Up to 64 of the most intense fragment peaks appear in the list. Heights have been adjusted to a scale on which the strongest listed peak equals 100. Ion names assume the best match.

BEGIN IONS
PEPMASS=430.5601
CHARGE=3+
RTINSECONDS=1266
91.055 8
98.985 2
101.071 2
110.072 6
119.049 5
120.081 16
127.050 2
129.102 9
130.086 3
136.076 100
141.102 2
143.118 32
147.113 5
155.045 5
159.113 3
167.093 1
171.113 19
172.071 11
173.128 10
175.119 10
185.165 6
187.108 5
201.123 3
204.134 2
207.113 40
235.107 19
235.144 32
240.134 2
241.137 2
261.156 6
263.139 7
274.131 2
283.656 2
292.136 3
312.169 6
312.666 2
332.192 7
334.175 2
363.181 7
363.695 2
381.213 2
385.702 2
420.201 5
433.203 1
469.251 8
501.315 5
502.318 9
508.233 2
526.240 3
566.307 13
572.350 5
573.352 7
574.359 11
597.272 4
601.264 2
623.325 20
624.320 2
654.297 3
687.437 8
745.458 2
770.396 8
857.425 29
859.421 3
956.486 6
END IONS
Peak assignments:
- 147.113: y1 +K
- 204.134: y2 +G
- 469.251: y4 +H(+57.02)A
- 566.307: y5 +P
- 283.656: y5++
- 623.325: y6 +G
- 312.169: y6++
- 770.396: y7 +F
- 385.702: y7++
- 857.425: y8 +S
- 956.486: y9 +V
- 171.113: b2 +VA
- 334.175: b3 +Y
- 129.102: y1-H2O
- 130.086: y1-NH3
- 187.108: y2-NH3
- 143.118: a2
- 207.113: int. AY-CO
- 235.107: int. AY
- 235.144: int. YV-CO
- 263.139: int. YV
- 420.201: int. GPH(+57.02)A
- 110.072: imm H
- 120.081: imm F
- 136.076: imm Y
Assignment: VAYVSFGPH(+57.02)AGK
Certainty: 0.30
Could also be: VAYVSFGPHAGK(+57.02) (0.10)
Neutral mass: 1288.658 Da

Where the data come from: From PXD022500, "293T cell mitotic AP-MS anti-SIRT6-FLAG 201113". Material from Homo sapiens was analysed. Sample details: strain: HEK293T; material: cells; treatment: paclitaxel (mitotic arrest); time: mitosis; medium: DMEM with 10% fetal bovine serum; extract: anti-FLAG immunoprecipitation, in-gel digest. The peptides come from proteins digested with trypsin. How were the spectra acquired? On Q Exactive HF, using HCD.